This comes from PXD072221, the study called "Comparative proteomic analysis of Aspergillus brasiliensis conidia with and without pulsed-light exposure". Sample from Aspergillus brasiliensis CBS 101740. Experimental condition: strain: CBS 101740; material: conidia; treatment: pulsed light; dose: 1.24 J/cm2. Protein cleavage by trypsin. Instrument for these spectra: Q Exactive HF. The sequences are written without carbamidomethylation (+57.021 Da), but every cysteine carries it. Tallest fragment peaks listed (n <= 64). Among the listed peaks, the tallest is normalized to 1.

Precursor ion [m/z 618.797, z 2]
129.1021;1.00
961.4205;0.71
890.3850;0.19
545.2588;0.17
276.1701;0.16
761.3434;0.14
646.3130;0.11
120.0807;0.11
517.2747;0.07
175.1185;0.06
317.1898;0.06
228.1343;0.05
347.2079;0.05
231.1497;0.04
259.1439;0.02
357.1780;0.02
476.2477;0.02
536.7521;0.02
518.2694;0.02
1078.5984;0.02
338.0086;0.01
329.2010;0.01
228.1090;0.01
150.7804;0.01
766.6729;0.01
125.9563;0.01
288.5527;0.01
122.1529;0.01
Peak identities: 120.0807: immonium F; 175.1185: y1; 259.1439: y5^2+; 276.1701: b2; 317.1898: y3; 329.2010: b3-H2O; 347.2079: b3; 476.2477: b4; 517.2747: y5; 536.7521: y10-NH3^2+; 545.2588: y10^2+; 646.3130: y6; 761.3434: y7; 890.3850: y8; 961.4205: y9
Potential peptides:
#1 FKAEDEAEAAR | high, 99%
Modified residues: none; Formula: C52H81N15O20; Share of listed intensity explained: 61%; Bonds covered: 8 of 10; Protein's organism: Aspergillus brasiliensis; Measured neutral mass: 1235.579 Da; Order not shown by the fragments: A7-E8